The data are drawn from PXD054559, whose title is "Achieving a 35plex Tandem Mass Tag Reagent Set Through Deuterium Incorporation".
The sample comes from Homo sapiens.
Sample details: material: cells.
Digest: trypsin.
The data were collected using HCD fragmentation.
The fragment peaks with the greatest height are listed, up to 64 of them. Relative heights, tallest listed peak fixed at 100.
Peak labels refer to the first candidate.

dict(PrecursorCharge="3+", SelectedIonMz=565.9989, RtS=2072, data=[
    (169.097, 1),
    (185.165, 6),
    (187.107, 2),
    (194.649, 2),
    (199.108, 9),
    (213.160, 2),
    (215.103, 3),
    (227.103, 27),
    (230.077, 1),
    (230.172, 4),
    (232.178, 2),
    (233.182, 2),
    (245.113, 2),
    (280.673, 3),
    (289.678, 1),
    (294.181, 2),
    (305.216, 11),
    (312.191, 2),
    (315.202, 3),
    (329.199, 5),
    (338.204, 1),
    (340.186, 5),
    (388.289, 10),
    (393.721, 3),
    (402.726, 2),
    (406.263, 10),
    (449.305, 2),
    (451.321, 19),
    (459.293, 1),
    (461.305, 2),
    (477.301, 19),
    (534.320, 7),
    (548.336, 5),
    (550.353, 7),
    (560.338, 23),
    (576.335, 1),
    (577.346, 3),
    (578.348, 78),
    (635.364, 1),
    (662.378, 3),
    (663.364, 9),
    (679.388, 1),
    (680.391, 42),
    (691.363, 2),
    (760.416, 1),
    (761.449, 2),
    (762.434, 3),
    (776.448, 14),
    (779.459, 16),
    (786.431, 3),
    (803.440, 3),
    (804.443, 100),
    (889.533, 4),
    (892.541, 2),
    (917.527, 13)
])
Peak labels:
185.165	int. IV-CO
187.107	int. VD-CO
199.108	int. TP
213.160	int. IV
215.103	int. VD
227.103	int. PE
230.077	int. DN
305.216	whole tag
340.186	int. PEI
406.263	b1
449.305	a2
451.321	y1
459.293	b2-H2O
477.301	b2
548.336	y2-NH3
550.353	a3
560.338	b3-H2O
578.348	b3
662.378	y3-H2O
663.364	y3-NH3
680.391	y3
761.449	y4-H2O
762.434	y4-NH3
776.448	a5
779.459	y4
786.431	b5-H2O
804.443	b5
889.533	a6
892.541	y5
917.527	b6
Candidate: (+304.21)-TATPEIVDNK(+304.21) 99%
Elemental formula: C62[13C]14H128N14[15N]4O24
Calculated monoisotopic mass: 1694.9700 Da
Explained intensity: 87%
Bond coverage: 7 of 9
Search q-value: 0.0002
From protein: Filamin-B (FLNB, O75369)
Protein's organism: Homo sapiens
Stretches of unproven order: P4-E5, D8-N9